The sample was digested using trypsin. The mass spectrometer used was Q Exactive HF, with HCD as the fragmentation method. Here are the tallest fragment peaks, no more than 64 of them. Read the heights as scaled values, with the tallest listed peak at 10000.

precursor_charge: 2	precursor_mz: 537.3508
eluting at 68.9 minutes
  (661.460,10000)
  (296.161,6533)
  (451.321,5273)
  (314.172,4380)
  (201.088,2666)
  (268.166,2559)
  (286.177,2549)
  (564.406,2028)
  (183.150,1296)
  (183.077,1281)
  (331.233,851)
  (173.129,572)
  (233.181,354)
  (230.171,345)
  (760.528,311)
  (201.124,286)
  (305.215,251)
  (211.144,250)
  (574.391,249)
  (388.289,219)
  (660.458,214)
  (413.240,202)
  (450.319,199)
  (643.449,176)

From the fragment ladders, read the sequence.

Neutral precursor mass: 1072.687 Da, from m/z 537.3508 at charge 2+.

y ladder (C-terminus first), start = water + proton (19.018):
y1 451.321: +432.303 = K(+304.21)
y2 564.406: +113.085 = L/I
y3 661.460: +97.054 = P
y4 760.528: +99.068 = V
Subtract the last y ion from the whole peptide (MH+): 313.17 = a gap, left open

The b series is read from the N-terminus and starts from a proton (1.007):
b2 201.088: +200.081 = maybe A + E, or C + P; order not shown
b3 314.172: +113.084 = L/I
b4 413.240: +99.068 = V
From the final b ion to the full peptide (MH+, water subtracted): 642.44 = a gap, left open

From these steps alone: {200.081}LVPLK[+304.2071]. Mass does not tell L from I, so L stands for either.

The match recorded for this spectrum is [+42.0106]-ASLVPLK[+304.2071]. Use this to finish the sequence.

200.081 Da is [+42.0106]-AS, whose residues add up to 200.080.
Total: 1072.682 Da calculated, 1072.687 Da from the precursor.

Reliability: 99%
Fragment ions:
661.460: y3
296.161: b3-H2O
451.321: y1
314.172: b3
201.088: b2
286.177: a3
564.406: y2
183.150: internal PL-CO
183.077: b2-H2O
173.129: internal SL-CO
760.528: y4
201.124: internal SL
305.215: tag ion
211.144: internal PL
413.240: b4
643.449: y3-H2O